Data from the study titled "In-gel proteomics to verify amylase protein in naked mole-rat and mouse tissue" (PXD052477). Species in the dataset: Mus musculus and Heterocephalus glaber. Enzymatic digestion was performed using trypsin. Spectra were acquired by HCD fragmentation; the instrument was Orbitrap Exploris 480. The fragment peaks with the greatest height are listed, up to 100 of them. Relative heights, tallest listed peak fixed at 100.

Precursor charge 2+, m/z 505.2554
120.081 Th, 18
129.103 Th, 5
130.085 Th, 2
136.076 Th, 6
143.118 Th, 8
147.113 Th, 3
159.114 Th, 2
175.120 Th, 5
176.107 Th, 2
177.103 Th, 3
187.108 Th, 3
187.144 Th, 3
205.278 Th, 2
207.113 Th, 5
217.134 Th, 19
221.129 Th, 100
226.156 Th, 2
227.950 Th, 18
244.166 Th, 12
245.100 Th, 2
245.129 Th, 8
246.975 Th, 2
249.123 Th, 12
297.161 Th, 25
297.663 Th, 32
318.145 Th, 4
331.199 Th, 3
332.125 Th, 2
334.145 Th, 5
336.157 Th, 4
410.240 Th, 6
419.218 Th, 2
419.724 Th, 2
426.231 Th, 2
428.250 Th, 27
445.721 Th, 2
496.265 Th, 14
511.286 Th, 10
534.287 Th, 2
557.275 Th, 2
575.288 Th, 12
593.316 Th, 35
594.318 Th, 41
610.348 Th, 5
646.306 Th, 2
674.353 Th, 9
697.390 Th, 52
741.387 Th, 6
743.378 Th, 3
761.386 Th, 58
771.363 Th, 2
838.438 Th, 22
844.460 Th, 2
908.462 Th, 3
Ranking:
#1 TFSVM[Oxidation]PSPK (confidence 0.99)
Intensity explained: 57% | Cleavages seen: 8 of 8 | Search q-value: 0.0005 | Neutral mass: 1008.496 Da | Cleavage: one end was not made by the enzyme
Explained peaks: 147.113 [y1]; 244.166 [y2]; 331.199 [y3]; 428.250 [y4]; 575.288 [y5]; 674.353 [y6]; 761.386 [y7]; 908.462 [y8]; 249.123 [b2]; 336.157 [b3]; 129.103 [y1-H2O]; 130.085 [y1-NH3]; 226.156 [y2-H2O]; 410.240 [y4-H2O]; 511.286 [y5-CH4SO]; 557.275 [y5-H2O]; 697.390 [y7-CH4SO]; 743.378 [y7-H2O]; 844.460 [y8-CH4SO]; 445.721 [y8-H2O²⁺]; 318.145 [b3-H2O]; 221.129 [a2]; 159.114 [internal SV-CO]; 187.108 [internal SV]; 334.145 [internal SVM[Oxidation]]; 120.081 [imm F]